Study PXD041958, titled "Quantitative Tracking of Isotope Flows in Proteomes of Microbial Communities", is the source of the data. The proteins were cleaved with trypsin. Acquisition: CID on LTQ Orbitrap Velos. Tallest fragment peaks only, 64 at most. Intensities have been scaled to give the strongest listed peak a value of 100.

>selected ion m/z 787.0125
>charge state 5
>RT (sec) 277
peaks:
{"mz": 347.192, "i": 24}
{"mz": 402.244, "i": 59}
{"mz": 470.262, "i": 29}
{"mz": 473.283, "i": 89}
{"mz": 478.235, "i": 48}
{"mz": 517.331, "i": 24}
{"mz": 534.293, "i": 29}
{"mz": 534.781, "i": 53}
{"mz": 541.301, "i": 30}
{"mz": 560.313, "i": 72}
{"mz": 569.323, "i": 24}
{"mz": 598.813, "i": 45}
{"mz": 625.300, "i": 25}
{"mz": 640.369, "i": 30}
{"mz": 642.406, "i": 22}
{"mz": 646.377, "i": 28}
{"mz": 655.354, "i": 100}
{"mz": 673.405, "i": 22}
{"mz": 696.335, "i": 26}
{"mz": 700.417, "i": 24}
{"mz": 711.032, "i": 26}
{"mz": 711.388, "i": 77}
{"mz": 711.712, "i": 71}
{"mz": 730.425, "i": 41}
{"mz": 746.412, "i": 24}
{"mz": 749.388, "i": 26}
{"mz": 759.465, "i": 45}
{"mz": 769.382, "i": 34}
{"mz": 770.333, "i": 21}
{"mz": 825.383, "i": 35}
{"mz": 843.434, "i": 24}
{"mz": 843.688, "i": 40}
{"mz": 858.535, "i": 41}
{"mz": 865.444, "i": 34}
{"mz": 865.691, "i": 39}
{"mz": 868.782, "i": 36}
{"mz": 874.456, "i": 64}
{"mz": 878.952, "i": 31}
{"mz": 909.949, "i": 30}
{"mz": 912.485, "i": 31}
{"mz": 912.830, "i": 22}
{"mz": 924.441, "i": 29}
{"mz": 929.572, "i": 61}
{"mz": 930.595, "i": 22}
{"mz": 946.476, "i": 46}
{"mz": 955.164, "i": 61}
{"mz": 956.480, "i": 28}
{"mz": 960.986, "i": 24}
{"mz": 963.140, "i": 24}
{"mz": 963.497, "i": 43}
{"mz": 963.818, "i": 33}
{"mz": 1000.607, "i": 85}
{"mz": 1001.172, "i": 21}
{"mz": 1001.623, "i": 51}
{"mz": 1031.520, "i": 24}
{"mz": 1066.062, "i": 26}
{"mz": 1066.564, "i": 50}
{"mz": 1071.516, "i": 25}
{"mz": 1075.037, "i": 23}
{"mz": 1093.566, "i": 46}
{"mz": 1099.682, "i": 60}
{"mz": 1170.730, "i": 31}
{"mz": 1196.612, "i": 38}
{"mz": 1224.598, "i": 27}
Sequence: LGN(+0.98)QGLEEIIQLPLSAEESSQLAHSAAVIAEGISALNR picked at isotope +1
Est. probability: 45%
Not ruled out: LGNQ(+0.98)GLEEIIQLPLSAEESSQ(+0.98)LAHSAAVIAEGISALNR 5%
Precursor neutral mass: 3930.026 Da (M+1 peak)
Fragment matches under the best match: y3 = 402.244, y4 = 473.283, y5 = 560.313, y6 = 673.405, y7 = 730.425, y15-17^2 = 746.412, y26^3 = 874.456, y9-18 = 912.485, b11 = 1196.612